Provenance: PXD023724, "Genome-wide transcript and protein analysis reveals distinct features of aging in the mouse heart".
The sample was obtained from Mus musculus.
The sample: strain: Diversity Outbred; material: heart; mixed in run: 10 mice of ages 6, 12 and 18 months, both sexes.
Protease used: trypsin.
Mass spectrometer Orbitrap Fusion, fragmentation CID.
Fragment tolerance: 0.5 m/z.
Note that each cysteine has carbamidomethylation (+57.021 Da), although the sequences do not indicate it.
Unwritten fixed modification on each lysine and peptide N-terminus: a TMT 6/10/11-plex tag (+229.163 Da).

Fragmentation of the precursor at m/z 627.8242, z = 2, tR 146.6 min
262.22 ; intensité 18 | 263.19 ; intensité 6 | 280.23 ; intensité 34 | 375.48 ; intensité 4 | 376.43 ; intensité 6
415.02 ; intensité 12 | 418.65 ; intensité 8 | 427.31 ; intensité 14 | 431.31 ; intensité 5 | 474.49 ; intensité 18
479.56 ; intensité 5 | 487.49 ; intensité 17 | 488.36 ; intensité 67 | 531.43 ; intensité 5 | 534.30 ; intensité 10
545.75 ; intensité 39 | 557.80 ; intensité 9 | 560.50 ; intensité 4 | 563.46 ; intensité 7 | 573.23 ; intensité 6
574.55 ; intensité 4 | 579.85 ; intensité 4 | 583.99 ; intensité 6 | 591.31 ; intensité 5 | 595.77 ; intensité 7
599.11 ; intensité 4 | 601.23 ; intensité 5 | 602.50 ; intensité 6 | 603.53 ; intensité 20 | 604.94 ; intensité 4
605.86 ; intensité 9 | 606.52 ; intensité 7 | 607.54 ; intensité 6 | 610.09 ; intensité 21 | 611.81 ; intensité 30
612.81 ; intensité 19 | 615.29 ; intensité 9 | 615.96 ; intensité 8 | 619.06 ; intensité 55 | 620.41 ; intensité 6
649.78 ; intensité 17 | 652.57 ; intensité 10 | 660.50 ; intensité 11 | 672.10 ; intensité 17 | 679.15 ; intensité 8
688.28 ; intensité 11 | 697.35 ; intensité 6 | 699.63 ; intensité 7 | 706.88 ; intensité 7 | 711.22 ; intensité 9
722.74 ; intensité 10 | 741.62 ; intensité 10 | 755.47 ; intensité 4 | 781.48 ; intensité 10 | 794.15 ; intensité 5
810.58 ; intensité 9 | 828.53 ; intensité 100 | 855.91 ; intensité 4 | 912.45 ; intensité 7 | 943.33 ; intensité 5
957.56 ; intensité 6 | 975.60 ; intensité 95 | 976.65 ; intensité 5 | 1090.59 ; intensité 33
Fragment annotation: 262.22 is y2-H2O | 280.23 is y2 | 427.31 is y3 | 474.49 is b2 | 603.53 is b3 | 619.06 is prec-H2O++ | 652.57 is y6 | 660.50 is b4 | 781.48 is y7 | 810.58 is b6-H2O | 828.53 is b6 | 912.45 is y8 | 957.56 is b7-H2O | 975.60 is b7 | 976.65 is b7 iso1
Proposed peptide: IMEGPAFNF
Certainty: 0.99
Formula: C56[13C]4H88N11[15N]O15S
Calculated mass: 1253.6317 Da
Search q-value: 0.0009
From protein: Pyruvate dehydrogenase E1 component subunit beta, mitochondrial (Pdhb, Q9D051)
Location: 309-317
Taxon: Mus musculus
Measured neutral mass: 1253.634 Da
Specificity: one end was not made by the enzyme
Order taken from the database: P5-A6, N8-F9